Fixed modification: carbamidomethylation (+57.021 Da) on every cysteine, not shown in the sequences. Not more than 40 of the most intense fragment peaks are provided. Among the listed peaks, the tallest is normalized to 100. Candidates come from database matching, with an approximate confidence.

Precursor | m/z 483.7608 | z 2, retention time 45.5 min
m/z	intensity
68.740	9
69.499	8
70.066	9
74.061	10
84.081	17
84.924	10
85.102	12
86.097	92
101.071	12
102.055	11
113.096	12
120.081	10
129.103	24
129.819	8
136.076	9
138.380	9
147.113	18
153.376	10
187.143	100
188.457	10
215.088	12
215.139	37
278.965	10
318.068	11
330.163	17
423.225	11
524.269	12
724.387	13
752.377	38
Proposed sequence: TIDITFEK
Probability correct: 0.99
Modified residues: none
Formula: C44H71N9O15
Calculated monoisotopic mass: 965.5070 Da
Share of listed intensity explained: 71%
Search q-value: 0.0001
Source protein: Glutamate synthase [NADH] (ASPBRDRAFT_195651, A0A1L9UMR5)
Protein's organism: Aspergillus brasiliensis
Neutral mass: 965.507 Da
Order taken from the database: T1-I2, F6-E7
What each peak is:
mz,ion
147.113,y1
423.225,y3
524.269,y4
752.377,y6
215.139,b2
330.163,b3
129.103,y1-H2O
74.061,a1
187.143,a2
84.081,Imm-K-NH3
86.097,Imm-L/I
102.055,Imm-E
120.081,Imm-F

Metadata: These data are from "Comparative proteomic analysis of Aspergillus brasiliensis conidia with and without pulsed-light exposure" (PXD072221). The sample derives from Aspergillus brasiliensis CBS 101740. Sample details: strain: CBS 101740; material: conidia; treatment: untreated control; dose: 0 J/cm2. Proteins were subjected to digestion with trypsin. Instrument for these spectra: Q Exactive HF.